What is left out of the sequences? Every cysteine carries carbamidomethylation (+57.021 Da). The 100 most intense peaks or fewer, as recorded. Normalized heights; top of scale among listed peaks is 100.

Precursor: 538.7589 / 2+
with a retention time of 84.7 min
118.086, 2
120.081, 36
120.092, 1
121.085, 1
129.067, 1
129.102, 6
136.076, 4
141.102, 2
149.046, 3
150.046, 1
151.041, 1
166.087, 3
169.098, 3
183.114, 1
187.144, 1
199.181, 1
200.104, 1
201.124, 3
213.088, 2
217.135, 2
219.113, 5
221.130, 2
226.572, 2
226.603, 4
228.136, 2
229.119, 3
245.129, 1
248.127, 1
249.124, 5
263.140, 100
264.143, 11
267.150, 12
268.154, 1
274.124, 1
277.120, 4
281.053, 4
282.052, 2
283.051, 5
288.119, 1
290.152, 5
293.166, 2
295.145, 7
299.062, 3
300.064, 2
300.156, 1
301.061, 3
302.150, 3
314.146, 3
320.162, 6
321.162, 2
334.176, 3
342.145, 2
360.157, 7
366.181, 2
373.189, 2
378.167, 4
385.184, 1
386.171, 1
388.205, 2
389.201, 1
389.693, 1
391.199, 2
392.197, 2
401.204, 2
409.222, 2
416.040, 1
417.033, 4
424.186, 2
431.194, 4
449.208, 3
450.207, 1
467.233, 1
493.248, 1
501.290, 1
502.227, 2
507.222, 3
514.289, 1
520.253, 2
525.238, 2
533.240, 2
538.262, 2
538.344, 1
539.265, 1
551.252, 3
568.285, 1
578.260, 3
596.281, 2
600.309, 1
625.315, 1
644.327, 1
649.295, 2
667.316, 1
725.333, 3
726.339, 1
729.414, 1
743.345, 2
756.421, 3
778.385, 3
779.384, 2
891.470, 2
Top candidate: FFETFAAPF
Conf.: firm, 98%
Mass error: +1.6 ppm
Share of listed intensity explained: 64%
Stretches of unproven order: F5-A6
Fragment assignments: 166.087 -> y(1) | 263.140 -> y(2) | 334.176 -> y(3) | 295.145 -> b(2) | 424.186 -> b(3) | 525.238 -> b(4) | 743.345 -> b(6) | 245.129 -> y(2)-H2O | 507.222 -> b(4)-H2O | 725.333 -> b(6)-H2O | 267.150 -> a(2) | 141.102 -> int AP-CO | 169.098 -> int AP | 219.113 -> int FA | 221.130 -> int TF-CO | 249.124 -> int TF | 277.120 -> int FE | 290.152 -> int FAA | 302.150 -> int TFA-H2O | 320.162 -> int TFA | 360.157 -> int FET-H2O | 378.167 -> int FET | 391.199 -> int TFAA | 449.208 -> int ETFA | 120.081 -> Imm-F | 121.085 -> Imm-F isotope | 264.143 -> y(2) isotope | 268.154 -> a(2) isotope | 321.162 -> int TFA isotope | 450.207 -> int ETFA isotope | 726.339 -> b(6)-H2O isotope

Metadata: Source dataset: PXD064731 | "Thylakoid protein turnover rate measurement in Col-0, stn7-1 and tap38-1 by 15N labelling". Biological source: Arabidopsis thaliana. The sample: strain: Col-0; genotype: wild type; treatment: 15N metabolic labelling. Peptides were generated by digestion with trypsin. Spectra were recorded on Orbitrap Exploris 240 using HCD fragmentation.